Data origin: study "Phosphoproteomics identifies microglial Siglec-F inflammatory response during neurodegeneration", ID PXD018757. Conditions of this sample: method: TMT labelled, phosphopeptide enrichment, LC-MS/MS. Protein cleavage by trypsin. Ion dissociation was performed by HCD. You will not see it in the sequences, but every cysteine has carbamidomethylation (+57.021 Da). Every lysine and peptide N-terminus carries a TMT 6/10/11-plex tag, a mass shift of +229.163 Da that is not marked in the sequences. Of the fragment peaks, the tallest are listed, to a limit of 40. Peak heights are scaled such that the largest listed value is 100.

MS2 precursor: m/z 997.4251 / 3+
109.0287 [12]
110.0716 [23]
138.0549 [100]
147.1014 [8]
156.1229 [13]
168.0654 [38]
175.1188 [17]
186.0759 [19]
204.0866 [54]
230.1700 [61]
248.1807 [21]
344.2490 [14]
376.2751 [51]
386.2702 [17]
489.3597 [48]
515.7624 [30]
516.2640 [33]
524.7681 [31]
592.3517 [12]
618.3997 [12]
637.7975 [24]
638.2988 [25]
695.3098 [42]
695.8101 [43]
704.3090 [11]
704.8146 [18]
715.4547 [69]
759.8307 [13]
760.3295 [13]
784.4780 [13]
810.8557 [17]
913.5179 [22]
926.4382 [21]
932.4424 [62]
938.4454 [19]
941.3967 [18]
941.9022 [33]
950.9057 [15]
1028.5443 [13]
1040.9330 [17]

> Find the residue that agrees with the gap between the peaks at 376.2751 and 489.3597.
The match is leucine or isoleucine (L/I): gap 113.0846, residue mass 113.0841.

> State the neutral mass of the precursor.
2989.253 Da; that is (m/z − 1.00728) times 3.

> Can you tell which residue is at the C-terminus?
Lysine, i.e. K.

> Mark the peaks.
y4: 715.4547
whole tag: 230.1700
y1: 376.2751
y2: 489.3597
b9-H3PO4^2+i: 695.8101
b9-H3PO4^2: 695.3098
b13-H3PO4^2+i: 941.9022
b6-H3PO4^2+i: 516.2640
b6-H3PO4^2: 515.7624
b8-H3PO4^2+i: 638.2988
b8-H3PO4^2: 637.7975
imm. H: 110.0716
y6-H3PO4: 913.5179
b13-H3PO4^2: 941.3967
b1: 386.2702
y7-H3PO4: 1028.5443
b10-H3PO4^2+i: 760.3295
y5-H3PO4: 784.4780
b10-H3PO4^2: 759.8307
y3: 618.3997
b3-H3PO4: 592.3517

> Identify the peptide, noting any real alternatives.
RHS[Phospho]WHDEDDETFDES[Phospho]PELK
Estimated probability: 0.99